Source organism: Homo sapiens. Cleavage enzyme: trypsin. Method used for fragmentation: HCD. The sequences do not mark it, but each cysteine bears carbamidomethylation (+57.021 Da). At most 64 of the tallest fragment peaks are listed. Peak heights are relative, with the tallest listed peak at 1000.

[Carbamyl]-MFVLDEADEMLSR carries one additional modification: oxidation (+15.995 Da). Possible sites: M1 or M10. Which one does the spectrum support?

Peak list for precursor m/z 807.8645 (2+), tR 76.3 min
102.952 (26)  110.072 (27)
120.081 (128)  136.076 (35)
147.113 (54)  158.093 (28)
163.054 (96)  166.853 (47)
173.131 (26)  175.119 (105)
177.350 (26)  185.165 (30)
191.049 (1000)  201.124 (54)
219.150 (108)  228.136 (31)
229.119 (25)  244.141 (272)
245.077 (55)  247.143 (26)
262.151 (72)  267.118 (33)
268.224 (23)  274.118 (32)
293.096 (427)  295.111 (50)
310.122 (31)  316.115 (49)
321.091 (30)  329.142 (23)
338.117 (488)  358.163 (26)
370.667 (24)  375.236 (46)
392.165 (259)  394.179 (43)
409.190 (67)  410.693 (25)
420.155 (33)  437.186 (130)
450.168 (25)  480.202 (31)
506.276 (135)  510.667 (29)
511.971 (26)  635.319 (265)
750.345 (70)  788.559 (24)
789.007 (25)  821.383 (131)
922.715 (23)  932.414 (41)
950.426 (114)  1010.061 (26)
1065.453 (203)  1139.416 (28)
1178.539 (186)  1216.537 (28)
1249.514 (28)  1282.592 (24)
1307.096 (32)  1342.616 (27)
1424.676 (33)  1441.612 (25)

Putting the modification on M1 matches b1 at 191.049, b2 at 338.117 and y5 at 635.319; putting it on M10 does not. Modified at M1: [Carbamyl]-M[Oxidation]FVLDEADEMLSR.

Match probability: 0.99
Fragment matches:
  175.119 y1
  262.151 y2
  375.236 y3
  506.276 y4
  635.319 y5
  750.345 y6
  821.383 y7
  950.426 y8
  1065.453 y9
  1178.539 y10
  1424.676 y12
  191.049 b1
  338.117 b2
  437.186 b3
  158.093 y1-17
  244.141 y2-18
  932.414 y8-18
  274.118 b2-64
  163.054 a1
  310.122 a2
  409.190 a3
  201.124 internal-LS
  219.150 internal-FV-28
  229.119 internal-LD
  245.077 internal-DE
  247.143 internal-FV
  316.115 internal-DEA
  358.163 internal-LDE
  120.081 imm(F)